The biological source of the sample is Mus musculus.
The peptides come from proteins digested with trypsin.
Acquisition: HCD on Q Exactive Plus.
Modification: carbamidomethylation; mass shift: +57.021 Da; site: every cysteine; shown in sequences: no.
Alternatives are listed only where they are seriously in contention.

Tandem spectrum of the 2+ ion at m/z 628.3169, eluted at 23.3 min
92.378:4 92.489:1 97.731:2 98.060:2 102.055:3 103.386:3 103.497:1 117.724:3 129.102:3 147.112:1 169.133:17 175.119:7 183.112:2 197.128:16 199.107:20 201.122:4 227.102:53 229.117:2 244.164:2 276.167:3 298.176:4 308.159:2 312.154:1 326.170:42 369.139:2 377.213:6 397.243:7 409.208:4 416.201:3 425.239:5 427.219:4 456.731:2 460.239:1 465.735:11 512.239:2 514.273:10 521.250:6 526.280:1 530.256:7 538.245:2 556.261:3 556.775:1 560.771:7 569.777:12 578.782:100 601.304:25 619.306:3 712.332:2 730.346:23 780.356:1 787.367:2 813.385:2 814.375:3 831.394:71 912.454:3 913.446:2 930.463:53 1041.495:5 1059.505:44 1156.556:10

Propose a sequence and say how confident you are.
VPEVTESHTTR
Probability: 99%

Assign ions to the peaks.
- 175.119: y1
- 276.167: y2
- 377.213: y3
- 514.273: y4
- 601.304: y5
- 730.346: y6
- 831.394: y7
- 416.201: y7^2+
- 930.463: y8
- 465.735: y8^2+
- 1059.505: y9
- 530.256: y9^2+
- 1156.556: y10
- 578.782: y10^2+
- 197.128: b2
- 326.170: b3
- 425.239: b4
- 712.332: y6-18
- 813.385: y7-18
- 814.375: y7-17
- 912.454: y8-18
- 456.731: y8-18^2+
- 1041.495: y9-18
- 521.250: y9-18^2+
- 569.777: y10-18^2+
- 308.159: b3-18
- 169.133: a2
- 298.176: a3
- 397.243: a4
- 619.306: prec-18^2+
- 183.112: VT-18 internal
- 199.107: PE-28 internal
- 201.122: VT internal
- 227.102: PE internal
- 229.117: EV internal
- 427.219: PEVT internal
- 556.261: PEVTE internal
- 102.055: Imm-E